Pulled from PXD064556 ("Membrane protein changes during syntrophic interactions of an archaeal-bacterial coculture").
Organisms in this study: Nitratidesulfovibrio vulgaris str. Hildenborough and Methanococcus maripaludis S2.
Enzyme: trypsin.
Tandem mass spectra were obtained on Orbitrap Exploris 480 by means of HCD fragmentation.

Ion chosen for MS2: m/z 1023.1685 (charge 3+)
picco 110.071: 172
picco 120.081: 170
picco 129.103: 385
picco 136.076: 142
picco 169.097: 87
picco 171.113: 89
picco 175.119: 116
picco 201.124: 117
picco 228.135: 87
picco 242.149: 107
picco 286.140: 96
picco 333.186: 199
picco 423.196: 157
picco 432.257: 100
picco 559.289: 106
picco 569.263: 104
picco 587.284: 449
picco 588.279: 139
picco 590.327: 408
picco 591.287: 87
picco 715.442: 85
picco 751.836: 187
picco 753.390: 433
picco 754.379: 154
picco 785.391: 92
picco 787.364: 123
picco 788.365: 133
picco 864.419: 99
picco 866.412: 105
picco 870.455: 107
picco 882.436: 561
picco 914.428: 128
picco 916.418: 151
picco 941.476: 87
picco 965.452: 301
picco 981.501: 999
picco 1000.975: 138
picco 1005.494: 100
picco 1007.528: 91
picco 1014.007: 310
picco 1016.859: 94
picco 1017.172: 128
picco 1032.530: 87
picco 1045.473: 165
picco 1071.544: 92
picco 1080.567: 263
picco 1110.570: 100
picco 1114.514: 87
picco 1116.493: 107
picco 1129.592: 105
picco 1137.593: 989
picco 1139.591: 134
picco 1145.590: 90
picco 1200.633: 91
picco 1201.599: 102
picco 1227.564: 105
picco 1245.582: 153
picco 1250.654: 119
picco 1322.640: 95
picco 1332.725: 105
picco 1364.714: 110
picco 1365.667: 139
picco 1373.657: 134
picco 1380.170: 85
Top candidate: VGEGPFPTEMSLQEAENLGVVEYGTVTGR with an M+1 precursor (90%)
Modifications: none
Formula: C133H208N34O47S
Bonds covered: 17 of 28
Observed mass: 3066.484 Da (M+1 peak)
Matched peaks:
120.081: Imm-F
129.103: a2
136.076: Imm-Y
171.113: LG internal
175.119: y1
201.124: SL internal
228.135: NL internal
242.149: LQ internal
286.140: b3
333.186: y3
432.257: y4
559.289: a6
569.263: b6-H2O
587.284: b6
590.327: y6
753.390: y7
785.391: b8
864.419: y8-H2O
882.436: y8
914.428: b9
981.501: y9
1017.172: precursor-NH3+++
1045.473: b10
1080.567: y10
1137.593: y11
1227.564: b12-H2O
1245.582: b12
1364.714: y13
1373.657: b13